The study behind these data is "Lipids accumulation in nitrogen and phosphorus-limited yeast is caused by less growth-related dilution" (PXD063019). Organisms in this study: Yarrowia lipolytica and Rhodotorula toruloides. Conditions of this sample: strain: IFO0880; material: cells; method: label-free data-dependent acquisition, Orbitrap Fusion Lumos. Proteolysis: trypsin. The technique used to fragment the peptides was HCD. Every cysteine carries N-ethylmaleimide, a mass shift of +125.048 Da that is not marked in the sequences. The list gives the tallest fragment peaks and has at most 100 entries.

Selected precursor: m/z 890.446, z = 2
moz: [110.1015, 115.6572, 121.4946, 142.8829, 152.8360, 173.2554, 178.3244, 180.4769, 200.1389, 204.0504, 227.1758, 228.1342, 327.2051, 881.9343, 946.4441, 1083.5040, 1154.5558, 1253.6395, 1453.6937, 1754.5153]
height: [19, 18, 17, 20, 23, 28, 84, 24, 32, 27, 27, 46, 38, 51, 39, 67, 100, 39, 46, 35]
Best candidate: NLVEAVAHGLEDEQQK
How sure: fairly confident, 90%
PTMs: none; Explained intensity: 54%; Cleavages seen: 5 of 15; Stretches of unproven order: N1-L2, E4-V6, G9-K16
Annotation: a2 at 200.1389, b2 at 228.1342, b3 at 327.2051, precursor-NH3 2+ at 881.9343, y8 at 946.4441, y9 at 1083.5040, y10 at 1154.5558, y13 at 1453.6937